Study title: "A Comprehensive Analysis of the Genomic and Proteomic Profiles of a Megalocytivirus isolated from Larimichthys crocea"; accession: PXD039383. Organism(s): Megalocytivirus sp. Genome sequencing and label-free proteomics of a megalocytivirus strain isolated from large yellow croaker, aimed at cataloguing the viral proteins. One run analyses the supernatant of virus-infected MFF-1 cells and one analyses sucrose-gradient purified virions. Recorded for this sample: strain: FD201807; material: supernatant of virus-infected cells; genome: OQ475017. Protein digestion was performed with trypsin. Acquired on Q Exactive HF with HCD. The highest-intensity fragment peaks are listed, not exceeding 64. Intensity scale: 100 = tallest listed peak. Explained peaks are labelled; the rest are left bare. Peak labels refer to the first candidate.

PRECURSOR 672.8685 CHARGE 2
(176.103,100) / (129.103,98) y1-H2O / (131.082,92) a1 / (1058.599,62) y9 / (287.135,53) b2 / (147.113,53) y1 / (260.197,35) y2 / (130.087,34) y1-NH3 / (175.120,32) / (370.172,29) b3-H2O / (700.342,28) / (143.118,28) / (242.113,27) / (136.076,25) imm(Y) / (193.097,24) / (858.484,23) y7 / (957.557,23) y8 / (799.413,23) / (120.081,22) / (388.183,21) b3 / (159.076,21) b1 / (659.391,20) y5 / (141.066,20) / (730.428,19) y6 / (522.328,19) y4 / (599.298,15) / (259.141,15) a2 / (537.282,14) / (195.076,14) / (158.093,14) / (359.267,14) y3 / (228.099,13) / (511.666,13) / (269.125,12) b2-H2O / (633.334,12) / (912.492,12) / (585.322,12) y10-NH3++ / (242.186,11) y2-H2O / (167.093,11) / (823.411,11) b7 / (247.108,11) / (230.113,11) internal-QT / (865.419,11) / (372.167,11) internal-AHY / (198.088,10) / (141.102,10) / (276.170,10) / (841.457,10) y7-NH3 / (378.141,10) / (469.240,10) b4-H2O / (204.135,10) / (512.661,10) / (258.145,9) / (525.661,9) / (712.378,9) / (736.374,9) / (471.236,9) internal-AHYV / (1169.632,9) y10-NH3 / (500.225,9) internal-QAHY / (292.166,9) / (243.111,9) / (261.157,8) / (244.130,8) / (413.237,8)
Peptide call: [Carbamidomethyl]-TQTVQAHYVLK
Match confidence: very likely
PTMs: carbamidomethylation on the N-terminus; Molecular formula: C60H97N17O18; Monoisotopic mass: 1343.7197 Da; Mass error: +2.0 ppm; Matched intensity: 57%; Bonds covered: 10 of 10; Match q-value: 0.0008; Protein match: Alpha-2-macroglobulin (A2M, Q7SIH1); Location: 473-483; Taxon: Bos taurus; Order taken from the database: none